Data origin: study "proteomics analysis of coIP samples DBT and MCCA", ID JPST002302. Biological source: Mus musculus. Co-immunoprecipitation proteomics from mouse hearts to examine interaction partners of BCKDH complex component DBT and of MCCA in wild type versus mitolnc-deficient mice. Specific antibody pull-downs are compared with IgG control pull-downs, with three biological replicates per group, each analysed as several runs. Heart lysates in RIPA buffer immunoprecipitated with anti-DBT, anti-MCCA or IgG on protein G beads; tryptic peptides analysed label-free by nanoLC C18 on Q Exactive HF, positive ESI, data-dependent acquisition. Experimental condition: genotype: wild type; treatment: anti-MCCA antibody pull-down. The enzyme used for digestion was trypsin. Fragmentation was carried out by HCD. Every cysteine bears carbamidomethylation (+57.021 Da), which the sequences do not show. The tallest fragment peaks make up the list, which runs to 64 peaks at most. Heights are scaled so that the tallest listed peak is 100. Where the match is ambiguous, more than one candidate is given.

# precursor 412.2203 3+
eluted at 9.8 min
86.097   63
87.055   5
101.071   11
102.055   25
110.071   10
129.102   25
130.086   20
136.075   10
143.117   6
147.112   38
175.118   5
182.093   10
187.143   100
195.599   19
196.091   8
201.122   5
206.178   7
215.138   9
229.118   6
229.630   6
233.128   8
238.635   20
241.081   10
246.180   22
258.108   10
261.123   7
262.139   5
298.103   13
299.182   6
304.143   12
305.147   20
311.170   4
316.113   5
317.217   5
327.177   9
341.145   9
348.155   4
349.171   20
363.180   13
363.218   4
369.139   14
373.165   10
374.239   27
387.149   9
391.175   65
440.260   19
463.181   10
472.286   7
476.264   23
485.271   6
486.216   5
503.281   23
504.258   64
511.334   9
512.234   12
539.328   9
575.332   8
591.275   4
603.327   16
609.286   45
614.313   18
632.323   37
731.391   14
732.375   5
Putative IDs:
1. RM[Oxidation]SLVEEGAVK, very high, 99%
Precursor error: +0.3 ppm | Matched intensity: 60% | Backbone bonds with an ion: 9 of 10 | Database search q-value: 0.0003 | Measured neutral mass: 1233.639 Da
Matched peaks:
86.097   63 "Imm-L/I"
87.055   5 "none"
101.071   11 "none"
102.055   25 "Imm-E"
110.071   10 "none"
129.102   25 "y1-H2O"
130.086   20 "y1-NH3"
136.075   10 "none"
143.117   6 "none"
147.112   38 "y1"
175.118   5 "none"
182.093   10 "none"
187.143   100 "none"
195.599   19 "none"
196.091   8 "b3++"
201.122   5 "internal-SL"
206.178   7 "none"
215.138   9 "none"
229.118   6 "internal-VE"
229.630   6 "none"
233.128   8 "none"
238.635   20 "none"
241.081   10 "none"
246.180   22 "y2"
258.108   10 "internal-EGA"
261.123   7 "none"
262.139   5 "none"
298.103   13 "internal-EEG-H2O"
299.182   6 "none"
304.143   12 "b2"
305.147   20 "none"
311.170   4 "none"
316.113   5 "internal-EEG"
317.217   5 "y3"
327.177   9 "b3-CH4SO"
341.145   9 "none"
348.155   4 "internal-M[Oxidation]SL"
349.171   20 "none"
363.180   13 "a3"
363.218   4 "none"
369.139   14 "none"
373.165   10 "b3-H2O"
374.239   27 "y4"
387.149   9 "internal-EEGA"
391.175   65 "b3"
440.260   19 "b4-CH4SO"
463.181   10 "none"
472.286   7 "none"
476.264   23 "a4"
485.271   6 "y5-H2O"
486.216   5 "none"
503.281   23 "y5"
504.258   64 "b4"
511.334   9 "none"
512.234   12 "none"
539.328   9 "b5-CH4SO"
575.332   8 "a5"
591.275   4 "none"
603.327   16 "b5"
609.286   45 "none"
614.313   18 "y6-H2O"
632.323   37 "y6"
731.391   14 "y7"
732.375   5 "b6"